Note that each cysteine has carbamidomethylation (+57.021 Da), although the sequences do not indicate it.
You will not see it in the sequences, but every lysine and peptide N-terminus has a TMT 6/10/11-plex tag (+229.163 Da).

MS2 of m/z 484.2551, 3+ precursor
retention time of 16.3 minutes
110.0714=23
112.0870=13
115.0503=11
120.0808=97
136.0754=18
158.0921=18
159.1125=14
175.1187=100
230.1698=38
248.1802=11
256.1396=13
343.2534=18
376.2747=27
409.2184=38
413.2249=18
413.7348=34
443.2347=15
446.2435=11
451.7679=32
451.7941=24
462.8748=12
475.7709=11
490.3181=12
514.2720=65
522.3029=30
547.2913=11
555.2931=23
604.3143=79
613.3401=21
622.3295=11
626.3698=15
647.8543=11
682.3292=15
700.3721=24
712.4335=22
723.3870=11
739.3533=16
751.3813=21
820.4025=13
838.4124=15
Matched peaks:
175.1187: y1
120.0808: Imm-F
604.3143: b4
514.2720: y4
230.1698: intact tag
700.3721: y6
110.0714: Imm-H
613.3401: y5
751.3813: b5
158.0921: y1-NH3
413.2249: y3
838.4124: b6
112.0870: Imm-R-NH3
820.4025: b6-H2O
547.2913: b3
723.3870: a5
446.2435: b2
Possible identities:
1. ESTGFSVTTHR - 0.99
Mods: only the fixed ones
Precursor mass error: +1.4 ppm
Explained intensity: 57%
Backbone bonds with an ion: 8 of 10
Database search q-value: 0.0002
From protein: Transcriptional repressor (DQK91_16980, A0A6P1ZEC3)
Residues: 125-135
Precursor neutral mass: 1449.743 Da

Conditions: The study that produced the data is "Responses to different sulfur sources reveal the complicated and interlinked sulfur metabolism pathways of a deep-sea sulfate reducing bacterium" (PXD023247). Sample: Oceanidesulfovibrio marinus. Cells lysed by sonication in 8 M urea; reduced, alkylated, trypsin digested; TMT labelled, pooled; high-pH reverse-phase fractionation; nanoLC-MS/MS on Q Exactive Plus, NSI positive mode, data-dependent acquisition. Recorded for this sample: run type: fraction series; strain: CS1; material: cells. Peptides were generated by digestion with trypsin. Instrument used: Q Exactive Plus. Fragmentation used: HCD.